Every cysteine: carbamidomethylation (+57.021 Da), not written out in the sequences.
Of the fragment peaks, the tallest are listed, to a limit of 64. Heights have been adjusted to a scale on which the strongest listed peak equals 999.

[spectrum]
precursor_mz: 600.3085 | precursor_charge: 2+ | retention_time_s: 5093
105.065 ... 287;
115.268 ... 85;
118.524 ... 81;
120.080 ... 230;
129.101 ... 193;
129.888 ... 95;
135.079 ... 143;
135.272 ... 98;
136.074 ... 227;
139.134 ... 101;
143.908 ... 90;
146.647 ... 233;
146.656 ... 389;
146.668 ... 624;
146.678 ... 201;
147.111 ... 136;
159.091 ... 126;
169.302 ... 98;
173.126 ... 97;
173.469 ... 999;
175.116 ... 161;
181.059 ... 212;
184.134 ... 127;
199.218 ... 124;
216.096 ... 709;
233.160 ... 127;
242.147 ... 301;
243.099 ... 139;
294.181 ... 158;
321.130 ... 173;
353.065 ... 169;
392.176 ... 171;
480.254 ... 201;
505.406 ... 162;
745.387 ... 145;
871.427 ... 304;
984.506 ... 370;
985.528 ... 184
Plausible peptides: {"SQLYDIWFK": "98%"}
Error: +0.2 ppm; Intensity explained: 33%; Neutral mass: 1198.602 Da; Order taken from the database: S1-Q2, Y4-I6
Matched peaks: 120.08 = imm F; 129.10 = y1-H2O; 136.07 = imm Y; 147.11 = y1; 159.09 = imm W; 216.10 = b2; 294.18 = y2; 392.18 = internal-LYD; 480.25 = y3; 871.43 = y6; 984.51 = y7

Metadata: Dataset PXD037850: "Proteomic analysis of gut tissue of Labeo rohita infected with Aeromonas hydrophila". Sample: Labeo rohita. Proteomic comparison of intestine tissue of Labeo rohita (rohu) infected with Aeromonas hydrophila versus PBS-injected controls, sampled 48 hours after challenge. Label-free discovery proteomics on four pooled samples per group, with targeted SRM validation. SDS lysis, FASP trypsin digestion, C18 tip cleanup; 1 ug peptides on Easy-nLC 1200 with Orbitrap Fusion, 120 min gradient, DDA, label-free quantification. Proteolytic enzyme: trypsin. Fragmentation was carried out by HCD, with Orbitrap Fusion as the instrument.